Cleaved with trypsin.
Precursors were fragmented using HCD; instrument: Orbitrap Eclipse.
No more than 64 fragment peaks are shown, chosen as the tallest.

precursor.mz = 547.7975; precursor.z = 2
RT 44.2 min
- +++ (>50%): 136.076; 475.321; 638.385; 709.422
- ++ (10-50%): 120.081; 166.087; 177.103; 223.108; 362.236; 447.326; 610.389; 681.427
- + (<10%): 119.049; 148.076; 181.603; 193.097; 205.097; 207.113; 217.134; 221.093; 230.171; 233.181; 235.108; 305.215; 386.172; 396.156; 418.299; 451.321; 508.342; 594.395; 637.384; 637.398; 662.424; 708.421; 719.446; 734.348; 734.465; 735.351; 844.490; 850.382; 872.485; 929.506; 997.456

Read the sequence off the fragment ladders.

The 2+ precursor ion, m/z 547.7975, has neutral mass 1093.580 Da.

Start at 19.018 (water plus a proton) and follow the y series from the C-terminus:
y1 166.087: +147.069 = F
y2 223.108: +57.021 = G
y3 386.172: +163.064 = Y
Difference between MH+ and the last y ion: 708.42 = an unassigned stretch

b series, read from the N-terminus, beginning at a proton (1.007):
b1 362.236: +361.229 = G with the terminal +304.21
b2 475.321: +113.085 = L/I
b3 638.385: +163.064 = Y
b4 709.422: +71.037 = A
b5 872.485: +163.063 = Y
b6 929.506: +57.021 = G
Mass difference, last b ion to MH+ minus H2O: 147.07 = F

[TMTpro]-GIYAYGF is the matched peptide, and its calculated mass is 1093.577 Da. The ladders do not distinguish L from I.

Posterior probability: 99%
Interpreted peaks: 120.081 [imm. F], 136.076 [imm. Y], 148.076 [y1-18], 166.087 [y1], 193.097 [internal YG-28], 205.097 [y2-18], 207.113 [internal YA-28], 221.093 [internal YG], 223.108 [y2], 235.108 [internal YA], 305.215 [intact tag], 362.236 [b1], 386.172 [y3], 447.326 [a2], 475.321 [b2], 610.389 [a3], 638.385 [b3], 681.427 [a4], 709.422 [b4], 844.490 [a5], 872.485 [b5], 929.506 [b6]